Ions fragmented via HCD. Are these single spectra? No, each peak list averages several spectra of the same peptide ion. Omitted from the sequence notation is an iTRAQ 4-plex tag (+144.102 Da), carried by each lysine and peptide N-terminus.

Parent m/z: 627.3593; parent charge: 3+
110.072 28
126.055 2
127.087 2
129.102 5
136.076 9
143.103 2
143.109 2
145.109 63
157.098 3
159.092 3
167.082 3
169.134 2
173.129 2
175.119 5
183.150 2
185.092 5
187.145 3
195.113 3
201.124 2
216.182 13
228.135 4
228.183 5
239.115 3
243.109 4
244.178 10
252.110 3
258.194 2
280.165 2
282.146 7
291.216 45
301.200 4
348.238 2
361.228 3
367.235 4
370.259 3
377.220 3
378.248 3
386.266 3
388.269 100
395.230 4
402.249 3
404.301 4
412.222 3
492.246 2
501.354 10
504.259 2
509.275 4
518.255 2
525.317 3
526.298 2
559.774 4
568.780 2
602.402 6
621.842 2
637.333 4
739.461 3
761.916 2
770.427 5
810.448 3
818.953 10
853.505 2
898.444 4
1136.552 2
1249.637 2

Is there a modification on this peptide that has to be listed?
The answer is no.

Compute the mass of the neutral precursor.
1879.056 Da, obtained as 3 × (m/z − 1.00728).

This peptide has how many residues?
14 amino acid residues.

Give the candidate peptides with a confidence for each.
VPPSINQFNHTLPK, high, 99%

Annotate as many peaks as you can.
ion	m/z
H immonium	110.072
intact tag	145.109
internal PS-CO	157.098
internal PS-H2O	167.082
internal SI-CO	173.129
internal PS	185.092
internal PP	195.113
internal SI	201.124
a1	216.182
internal IN	228.135
internal HT	239.115
internal NQ	243.109
b1	244.178
internal NH	252.110
internal PPS	282.146
y1	291.216
y5-H2O 2+	361.228
y2-H2O	370.259
y2	388.269
internal PPSI	395.230
internal PSIN	412.222
y3	501.354
internal PPSIN	509.275
b4	525.317
y4	602.402
y9 2+	621.842
internal PPSINQ	637.333
y5	739.461
y12-NH3 2+	761.916
y12 2+	770.427
y13-NH3 2+	810.448
y13 2+	818.953
y6	853.505

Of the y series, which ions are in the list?
y1, y2, y3, y4, y5, y6, y9, y12 and y13.

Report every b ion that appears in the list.
b1 and b4.